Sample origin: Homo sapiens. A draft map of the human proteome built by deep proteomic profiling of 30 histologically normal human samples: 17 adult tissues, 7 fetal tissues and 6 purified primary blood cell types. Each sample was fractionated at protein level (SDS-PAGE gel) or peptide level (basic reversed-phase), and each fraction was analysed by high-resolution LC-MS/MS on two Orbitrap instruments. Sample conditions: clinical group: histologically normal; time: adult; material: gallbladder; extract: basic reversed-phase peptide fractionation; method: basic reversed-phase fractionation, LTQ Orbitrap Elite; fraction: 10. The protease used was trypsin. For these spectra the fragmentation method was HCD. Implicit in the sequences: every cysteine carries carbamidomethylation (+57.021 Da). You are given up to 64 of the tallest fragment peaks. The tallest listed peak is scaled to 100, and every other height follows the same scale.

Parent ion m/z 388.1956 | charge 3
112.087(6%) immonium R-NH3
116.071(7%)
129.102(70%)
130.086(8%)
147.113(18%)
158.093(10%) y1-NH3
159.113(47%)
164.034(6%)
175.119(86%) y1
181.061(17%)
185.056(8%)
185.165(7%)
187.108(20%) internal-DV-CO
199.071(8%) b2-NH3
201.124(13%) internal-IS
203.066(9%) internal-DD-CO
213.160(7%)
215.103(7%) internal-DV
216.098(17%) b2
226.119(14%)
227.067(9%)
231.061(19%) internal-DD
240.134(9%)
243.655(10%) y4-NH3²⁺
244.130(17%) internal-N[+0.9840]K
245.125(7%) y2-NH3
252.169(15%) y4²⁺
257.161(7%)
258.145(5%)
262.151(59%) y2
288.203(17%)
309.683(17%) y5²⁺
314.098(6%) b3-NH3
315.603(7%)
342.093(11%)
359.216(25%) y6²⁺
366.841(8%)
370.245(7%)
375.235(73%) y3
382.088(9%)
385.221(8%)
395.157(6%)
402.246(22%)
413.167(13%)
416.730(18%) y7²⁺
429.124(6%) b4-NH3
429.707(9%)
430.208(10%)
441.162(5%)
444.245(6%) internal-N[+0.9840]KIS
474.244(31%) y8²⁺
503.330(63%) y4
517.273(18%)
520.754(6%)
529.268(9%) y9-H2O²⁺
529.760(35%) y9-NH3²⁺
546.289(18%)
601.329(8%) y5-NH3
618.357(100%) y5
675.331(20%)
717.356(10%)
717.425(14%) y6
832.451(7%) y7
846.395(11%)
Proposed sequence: SQDDVN[+0.9840]KISR - 99%
Molecular formula: C46H79N15O20
Theoretical neutral mass: 1161.5626 Da
Intensity explained: 61%
Bond coverage: 8 of 9
Source protein: Collagen alpha-1(XIV) chain (COL14A1, Q05707)
Observed mass: 1161.565 Da
Stretches of unproven order: S1-Q2